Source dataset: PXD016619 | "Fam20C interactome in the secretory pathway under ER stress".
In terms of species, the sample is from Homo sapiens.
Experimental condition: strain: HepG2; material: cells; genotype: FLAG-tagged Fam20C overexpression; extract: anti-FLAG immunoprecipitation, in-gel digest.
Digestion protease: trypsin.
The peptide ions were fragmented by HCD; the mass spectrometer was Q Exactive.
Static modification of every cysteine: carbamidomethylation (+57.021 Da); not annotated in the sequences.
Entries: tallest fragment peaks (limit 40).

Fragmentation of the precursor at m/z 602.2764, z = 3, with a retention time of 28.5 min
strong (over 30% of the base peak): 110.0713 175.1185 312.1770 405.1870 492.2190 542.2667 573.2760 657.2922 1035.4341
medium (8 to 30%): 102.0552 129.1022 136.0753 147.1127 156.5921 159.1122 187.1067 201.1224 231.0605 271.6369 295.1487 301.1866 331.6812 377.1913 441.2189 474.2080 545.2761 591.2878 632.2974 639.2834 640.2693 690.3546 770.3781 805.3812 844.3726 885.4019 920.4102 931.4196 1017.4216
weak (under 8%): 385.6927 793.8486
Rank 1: N(-17.03)GLHSVVDDDLDTEHR
Certainty: 0.70
Next best: nothing close
Precursor neutral mass: 1803.807 Da
Interpreted peaks: y1 (175.1185), y2 (312.1770), y2(2+) (156.5921), y3 (441.2189), y4 (542.2667), y4(2+) (271.6369), y5 (657.2922), y6 (770.3781), y6(2+) (385.6927), y7 (885.4019), b4 (405.1870), b5 (492.2190), b6 (591.2878), b7 (690.3546), b8 (805.3812), b9 (920.4102), b10 (1035.4341), y2-NH3 (295.1487), y5-H2O (639.2834), y5-NH3 (640.2693), b5-H2O (474.2080), b6-H2O (573.2760), b10-H2O (1017.4216), a4 (377.1913), SV-CO internal (159.1122), SV internal (187.1067), DD internal (231.0605), immonium E (102.0552), immonium H (110.0713)